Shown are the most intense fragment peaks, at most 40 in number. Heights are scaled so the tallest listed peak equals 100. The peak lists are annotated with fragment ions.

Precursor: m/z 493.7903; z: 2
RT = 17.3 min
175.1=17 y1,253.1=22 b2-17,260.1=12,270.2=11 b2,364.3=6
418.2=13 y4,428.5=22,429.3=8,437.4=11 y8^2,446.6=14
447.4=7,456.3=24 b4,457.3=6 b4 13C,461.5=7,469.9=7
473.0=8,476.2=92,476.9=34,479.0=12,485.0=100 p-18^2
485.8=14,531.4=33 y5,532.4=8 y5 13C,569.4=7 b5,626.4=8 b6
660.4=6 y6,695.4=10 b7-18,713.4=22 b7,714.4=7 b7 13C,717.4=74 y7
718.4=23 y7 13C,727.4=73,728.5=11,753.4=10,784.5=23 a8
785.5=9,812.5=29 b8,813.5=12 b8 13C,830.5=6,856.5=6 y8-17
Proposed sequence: LRGELGSVR (prob. 99%)
Formula: C41H75N15O13 | Mass error: -0.8 ppm | Explained intensity: 57% | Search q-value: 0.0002 | Observed mass: 985.566 Da | Order not shown by the fragments: none

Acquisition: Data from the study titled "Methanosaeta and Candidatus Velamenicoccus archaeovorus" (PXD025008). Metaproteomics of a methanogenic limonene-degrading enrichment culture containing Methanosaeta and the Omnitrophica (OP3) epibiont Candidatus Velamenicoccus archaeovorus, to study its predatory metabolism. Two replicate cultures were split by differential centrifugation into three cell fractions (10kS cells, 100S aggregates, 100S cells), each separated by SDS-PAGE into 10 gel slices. The sample: run type: fraction series; organism: Methanosaeta and Candidatus Velamenicoccus archaeovorus (enrichment culture); material: cells; medium: methanogenic medium with limonene as carbon source; extract: 10 000 S pellet (10kS cells); fraction: gel slice 04. Enzymatic digestion was performed using trypsin. The measurements used LTQ Orbitrap Velos as the mass spectrometer and CID for fragmentation. Fragment masses are of low resolution, good to about 0.5 m/z.